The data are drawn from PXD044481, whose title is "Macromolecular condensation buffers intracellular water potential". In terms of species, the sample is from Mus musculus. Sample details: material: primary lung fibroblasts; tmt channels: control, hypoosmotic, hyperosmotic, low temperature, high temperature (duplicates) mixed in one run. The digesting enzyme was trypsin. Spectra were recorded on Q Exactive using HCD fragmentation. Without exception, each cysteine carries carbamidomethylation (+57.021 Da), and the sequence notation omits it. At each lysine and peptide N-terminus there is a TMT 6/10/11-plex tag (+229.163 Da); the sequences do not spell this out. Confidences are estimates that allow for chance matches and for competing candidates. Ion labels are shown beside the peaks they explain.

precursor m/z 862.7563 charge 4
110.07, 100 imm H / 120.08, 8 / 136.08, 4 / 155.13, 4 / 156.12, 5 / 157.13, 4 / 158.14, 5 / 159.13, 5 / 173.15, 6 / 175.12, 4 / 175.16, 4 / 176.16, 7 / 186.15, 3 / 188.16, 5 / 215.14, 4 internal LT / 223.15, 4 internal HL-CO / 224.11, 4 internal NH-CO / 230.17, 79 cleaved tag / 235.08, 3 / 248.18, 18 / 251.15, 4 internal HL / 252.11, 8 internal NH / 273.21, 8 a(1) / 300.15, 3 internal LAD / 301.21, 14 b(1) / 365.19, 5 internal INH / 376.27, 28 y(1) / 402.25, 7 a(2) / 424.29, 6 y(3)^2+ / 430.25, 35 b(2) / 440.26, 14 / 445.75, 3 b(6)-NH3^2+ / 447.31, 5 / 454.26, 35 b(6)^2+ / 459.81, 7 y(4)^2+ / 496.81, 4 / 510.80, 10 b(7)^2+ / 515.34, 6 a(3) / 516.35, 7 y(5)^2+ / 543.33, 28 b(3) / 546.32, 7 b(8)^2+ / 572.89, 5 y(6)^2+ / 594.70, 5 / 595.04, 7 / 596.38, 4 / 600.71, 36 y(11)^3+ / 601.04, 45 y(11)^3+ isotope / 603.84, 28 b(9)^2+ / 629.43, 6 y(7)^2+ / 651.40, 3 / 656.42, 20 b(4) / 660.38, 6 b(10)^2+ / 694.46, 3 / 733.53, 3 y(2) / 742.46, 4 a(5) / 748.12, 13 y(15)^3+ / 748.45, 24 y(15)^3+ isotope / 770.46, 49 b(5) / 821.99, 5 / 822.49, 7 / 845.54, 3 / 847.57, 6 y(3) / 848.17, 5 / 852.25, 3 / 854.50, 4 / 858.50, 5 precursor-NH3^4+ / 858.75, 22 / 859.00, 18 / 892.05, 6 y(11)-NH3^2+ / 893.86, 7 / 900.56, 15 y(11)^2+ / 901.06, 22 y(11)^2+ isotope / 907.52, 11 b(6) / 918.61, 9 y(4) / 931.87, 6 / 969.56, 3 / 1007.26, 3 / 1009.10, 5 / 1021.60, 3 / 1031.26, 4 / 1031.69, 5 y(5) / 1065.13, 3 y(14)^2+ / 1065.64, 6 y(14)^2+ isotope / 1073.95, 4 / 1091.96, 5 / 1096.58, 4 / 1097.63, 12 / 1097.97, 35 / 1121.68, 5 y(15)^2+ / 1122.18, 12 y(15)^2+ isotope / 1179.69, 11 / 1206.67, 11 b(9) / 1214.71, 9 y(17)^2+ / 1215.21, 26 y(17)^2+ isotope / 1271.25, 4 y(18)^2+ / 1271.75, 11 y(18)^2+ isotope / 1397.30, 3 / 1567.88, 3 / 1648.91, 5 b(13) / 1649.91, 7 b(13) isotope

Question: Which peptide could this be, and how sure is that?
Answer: AEIINHLADLLTDQREEILLANKK
ID confidence: almost certain
Next best: nothing close

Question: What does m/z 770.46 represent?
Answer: The ion observed at m/z 770.46 is b(5). It represents the first 5 residues (AEIIN), charge 1+.

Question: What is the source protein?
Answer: Delta-1-pyrroline-5-carboxylate synthase (Aldh18a1, Q9Z110), residues 386 to 409.

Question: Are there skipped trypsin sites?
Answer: Yes: after R15 and K23 (2 in all).